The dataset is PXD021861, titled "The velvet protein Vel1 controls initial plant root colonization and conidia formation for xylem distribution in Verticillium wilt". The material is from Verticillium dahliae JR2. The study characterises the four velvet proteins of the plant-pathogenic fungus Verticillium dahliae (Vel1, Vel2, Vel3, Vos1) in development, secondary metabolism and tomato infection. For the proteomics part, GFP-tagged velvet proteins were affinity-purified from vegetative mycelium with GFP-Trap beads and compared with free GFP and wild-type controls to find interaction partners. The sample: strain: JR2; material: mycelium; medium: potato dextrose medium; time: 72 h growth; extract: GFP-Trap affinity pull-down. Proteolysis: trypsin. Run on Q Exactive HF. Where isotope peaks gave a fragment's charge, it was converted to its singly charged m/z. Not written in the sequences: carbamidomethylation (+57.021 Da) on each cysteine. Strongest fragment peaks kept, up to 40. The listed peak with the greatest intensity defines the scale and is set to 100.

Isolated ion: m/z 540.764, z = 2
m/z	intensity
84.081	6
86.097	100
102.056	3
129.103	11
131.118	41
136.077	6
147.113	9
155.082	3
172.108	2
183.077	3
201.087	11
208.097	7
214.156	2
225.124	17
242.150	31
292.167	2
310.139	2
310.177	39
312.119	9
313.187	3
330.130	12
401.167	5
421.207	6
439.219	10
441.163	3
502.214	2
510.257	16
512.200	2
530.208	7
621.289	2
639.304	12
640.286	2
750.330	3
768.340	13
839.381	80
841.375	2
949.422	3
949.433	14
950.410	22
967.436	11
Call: IQAEEAEYK (0.99)
Modified residues: none
Calculated mass: 1079.5135 Da
Bond coverage: 8 of 8
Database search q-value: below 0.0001
Measured neutral mass: 1079.513 Da
Residues the ladder does not order: none
Identified fragments:
147.113 → y1
310.177 → y2
439.219 → y3
510.257 → y4
639.304 → y5
768.340 → y6
839.381 → y7
967.436 → y8
242.150 → b2
313.187 → b3
129.103 → y1-H2O
292.167 → y2-H2O
421.207 → y3-H2O
621.289 → y5-H2O
750.330 → y6-H2O
949.422 → y8-H2O
950.410 → y8-NH3
225.124 → b2-NH3
214.156 → a2
183.077 → internal-AE-H2O
201.087 → internal-AE
312.119 → internal-AEE-H2O
330.130 → internal-AEE
401.167 → internal-AEEA
84.081 → imm K-NH3
86.097 → imm L/I
102.056 → imm E
136.077 → imm Y